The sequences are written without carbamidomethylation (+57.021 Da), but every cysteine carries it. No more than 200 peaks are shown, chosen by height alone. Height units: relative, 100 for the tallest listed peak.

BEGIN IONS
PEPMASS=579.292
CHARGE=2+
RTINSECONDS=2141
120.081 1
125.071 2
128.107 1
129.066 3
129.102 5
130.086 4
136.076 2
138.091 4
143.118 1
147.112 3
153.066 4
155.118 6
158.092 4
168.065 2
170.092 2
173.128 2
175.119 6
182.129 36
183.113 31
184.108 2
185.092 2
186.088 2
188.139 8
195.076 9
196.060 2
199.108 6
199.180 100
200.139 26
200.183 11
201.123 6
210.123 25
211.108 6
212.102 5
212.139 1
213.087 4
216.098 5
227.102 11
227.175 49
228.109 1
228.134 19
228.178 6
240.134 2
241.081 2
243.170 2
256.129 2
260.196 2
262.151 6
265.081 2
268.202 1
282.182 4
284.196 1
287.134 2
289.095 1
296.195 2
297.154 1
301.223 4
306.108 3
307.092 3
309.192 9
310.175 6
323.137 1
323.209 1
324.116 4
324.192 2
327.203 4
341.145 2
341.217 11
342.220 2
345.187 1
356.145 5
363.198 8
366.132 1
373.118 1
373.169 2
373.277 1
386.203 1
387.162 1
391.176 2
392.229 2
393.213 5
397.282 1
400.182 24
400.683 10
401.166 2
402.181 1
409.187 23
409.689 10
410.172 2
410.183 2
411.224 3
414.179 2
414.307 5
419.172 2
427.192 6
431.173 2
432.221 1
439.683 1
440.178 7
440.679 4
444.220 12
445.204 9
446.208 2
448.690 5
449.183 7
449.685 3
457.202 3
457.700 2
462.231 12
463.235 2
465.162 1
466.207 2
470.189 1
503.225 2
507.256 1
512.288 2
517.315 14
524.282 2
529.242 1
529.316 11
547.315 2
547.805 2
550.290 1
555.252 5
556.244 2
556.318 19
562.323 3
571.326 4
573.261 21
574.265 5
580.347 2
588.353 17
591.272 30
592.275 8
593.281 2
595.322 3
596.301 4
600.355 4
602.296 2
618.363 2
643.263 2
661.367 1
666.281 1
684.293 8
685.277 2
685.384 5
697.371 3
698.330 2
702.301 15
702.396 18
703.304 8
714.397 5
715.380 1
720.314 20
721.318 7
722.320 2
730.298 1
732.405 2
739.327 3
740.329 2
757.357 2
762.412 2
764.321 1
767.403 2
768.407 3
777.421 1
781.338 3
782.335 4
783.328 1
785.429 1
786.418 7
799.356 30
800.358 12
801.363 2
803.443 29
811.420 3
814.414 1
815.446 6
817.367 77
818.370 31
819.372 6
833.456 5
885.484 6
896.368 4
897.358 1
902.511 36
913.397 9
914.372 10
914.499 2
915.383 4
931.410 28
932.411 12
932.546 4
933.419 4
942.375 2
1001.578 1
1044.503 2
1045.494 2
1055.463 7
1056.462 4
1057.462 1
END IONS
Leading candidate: [Acetyl]-ALNPEEMRR
Match confidence: 35%
Ions assigned: {"175.119": "y1", "158.092": "y1-NH3"}

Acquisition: Source organism: Homo sapiens. Frag. method: HCD.